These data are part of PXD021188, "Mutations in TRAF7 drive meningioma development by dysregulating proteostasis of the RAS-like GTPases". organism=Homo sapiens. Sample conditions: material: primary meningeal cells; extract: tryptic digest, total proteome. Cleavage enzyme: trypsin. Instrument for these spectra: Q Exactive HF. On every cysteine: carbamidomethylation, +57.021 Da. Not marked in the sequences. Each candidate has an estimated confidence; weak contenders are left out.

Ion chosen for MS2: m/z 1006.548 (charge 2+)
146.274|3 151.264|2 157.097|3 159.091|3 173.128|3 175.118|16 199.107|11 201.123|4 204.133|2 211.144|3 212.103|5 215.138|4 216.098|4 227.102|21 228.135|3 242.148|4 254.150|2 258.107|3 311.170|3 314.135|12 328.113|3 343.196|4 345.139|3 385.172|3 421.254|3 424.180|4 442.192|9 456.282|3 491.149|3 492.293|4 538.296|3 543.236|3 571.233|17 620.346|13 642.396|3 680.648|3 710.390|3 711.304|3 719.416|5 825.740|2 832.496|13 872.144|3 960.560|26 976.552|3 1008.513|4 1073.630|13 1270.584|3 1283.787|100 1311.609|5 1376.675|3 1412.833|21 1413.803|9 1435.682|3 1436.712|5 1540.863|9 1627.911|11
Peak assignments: 175.118 = y1+; 199.107 = int. PE-CO; 211.144 = int. PL; 216.098 = int. SQ; 227.102 = int. PE; 228.135 = a3+; 242.148 = int. IQ; 258.107 = int. QE; 314.135 = int. SPE; 345.139 = int. ESQ; 385.172 = b4+; 421.254 = y3+; 442.192 = int. PESQ; 492.293 = y4+; 571.233 = int. PESQE; 620.346 = y5+; 642.396 = y11++; 711.304 = b7-H2O+; 719.416 = y6+; 832.496 = y7+; 960.560 = y8+; 1073.630 = y9+; 1283.787 = y11+; 1412.833 = y12+; 1540.863 = y13+; 1627.911 = y14+
Proposed peptide: ASPESQEPLIQLVQAFVR - confident, 99%
Modified residues: none; Elemental formula: C90H146N24O28; Calculated mass: 2011.0738 Da; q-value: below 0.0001; Protein match: Nucleoporin NUP188 (NUP188, Q5SRE5); Position in protein: 1728-1745; Observed mass: 2011.081 Da